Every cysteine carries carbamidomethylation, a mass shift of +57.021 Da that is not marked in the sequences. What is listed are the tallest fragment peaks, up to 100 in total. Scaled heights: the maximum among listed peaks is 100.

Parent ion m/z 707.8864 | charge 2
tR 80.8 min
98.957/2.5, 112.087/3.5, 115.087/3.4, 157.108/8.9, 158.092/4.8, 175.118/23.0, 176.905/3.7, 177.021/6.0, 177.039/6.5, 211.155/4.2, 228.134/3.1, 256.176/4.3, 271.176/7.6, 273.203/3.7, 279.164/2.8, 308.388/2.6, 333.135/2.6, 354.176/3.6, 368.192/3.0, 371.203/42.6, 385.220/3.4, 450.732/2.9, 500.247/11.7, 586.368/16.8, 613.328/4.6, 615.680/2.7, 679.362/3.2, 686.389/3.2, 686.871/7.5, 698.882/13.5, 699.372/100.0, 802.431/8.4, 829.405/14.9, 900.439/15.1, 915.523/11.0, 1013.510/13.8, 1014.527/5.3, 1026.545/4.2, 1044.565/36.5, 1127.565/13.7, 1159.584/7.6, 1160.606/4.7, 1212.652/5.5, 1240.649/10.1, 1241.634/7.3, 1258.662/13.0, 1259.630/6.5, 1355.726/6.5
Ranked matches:
- RVDELSEALNLR - 0.99
Modified residues: none
Molecular formula: C59H103N19O21
Theoretical neutral mass: 1413.7576 Da
Error: +0.5 ppm
Share of listed intensity explained: 80%
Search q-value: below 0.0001
From protein: DEAD-box ATP-dependent RNA helicase CshA (cshA, A0ABM5M4I0)
Species: Bacillus atrophaeus
Neutral mass: 1413.758 Da
What each peak is: 175.118 y1; 586.368 y5; 802.431 y7; 915.523 y8; 1044.565 y9; 1159.584 y10; 1258.662 y11; 256.176 b2; 371.203 b3; 500.247 b4; 613.328 b5; 829.405 b7; 900.439 b8; 1127.565 b10; 1240.649 b11; 157.108 y1-H2O; 158.092 y1-NH3; 271.176 y2-NH3; 385.220 y3-NH3; 1026.545 y9-H2O; 1241.634 y11-NH3; 354.176 b3-NH3; 1212.652 a11; 698.882 prec-H2O++; 699.372 prec-NH3++; 228.134 int. LN; 112.087 imm. R-NH3

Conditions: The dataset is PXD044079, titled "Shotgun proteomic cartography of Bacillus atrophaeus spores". organism=Bacillus atrophaeus ATCC 9372. Sample details: strain: ATCC 9372; material: spores; extract: SDS-PAGE single band, trypsin digest. Protein digestion was performed with trypsin. Mass spectrometer used: Q Exactive HF.